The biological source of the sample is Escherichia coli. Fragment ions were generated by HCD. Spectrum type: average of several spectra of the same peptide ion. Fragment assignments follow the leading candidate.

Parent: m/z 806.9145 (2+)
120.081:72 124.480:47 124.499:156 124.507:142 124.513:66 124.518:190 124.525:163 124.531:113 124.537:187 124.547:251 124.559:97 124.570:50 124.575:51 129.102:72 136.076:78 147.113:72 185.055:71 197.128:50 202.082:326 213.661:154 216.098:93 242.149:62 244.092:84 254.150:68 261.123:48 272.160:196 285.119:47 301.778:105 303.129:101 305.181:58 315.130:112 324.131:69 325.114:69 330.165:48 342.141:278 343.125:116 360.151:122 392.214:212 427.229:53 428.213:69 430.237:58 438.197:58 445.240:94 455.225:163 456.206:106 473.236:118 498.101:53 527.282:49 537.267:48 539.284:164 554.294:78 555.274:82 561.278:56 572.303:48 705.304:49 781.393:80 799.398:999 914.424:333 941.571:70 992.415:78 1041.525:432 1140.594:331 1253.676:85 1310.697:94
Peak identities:
imm. F: 120.081
y1-H2O: 129.102
imm. Y: 136.076
y1: 147.113
b2-NH3: 185.055
b2: 202.082
NT internal: 216.098
TGL-H2O internal: 254.150
PY internal: 261.123
TGL internal: 272.160
b3-H2O: 285.119
b3: 303.129
y3: 305.181
b4-H2O: 342.141
b4-NH3: 343.125
b4: 360.151
y4: 392.214
a5: 445.240
b5-H2O: 455.225
b5-NH3: 456.206
b5: 473.236
y5: 539.284
b6-H2O: 554.294
b6-NH3: 555.274
b6: 572.303
y7-H2O: 781.393
y7: 799.398
y8: 914.424
y9: 1041.525
y10: 1140.594
y11: 1253.676
y12: 1310.697
Best candidate: SNTGLVI[+14.0157]DPYFSGTK - firm, 99%
Formula: C73H113N17O24; Bond coverage: 11 of 14; Protein: Glycerol kinase (glpK, P0A6F3); Order not fixed by the main ion series: S1-N2, P9-Y10, G13-T14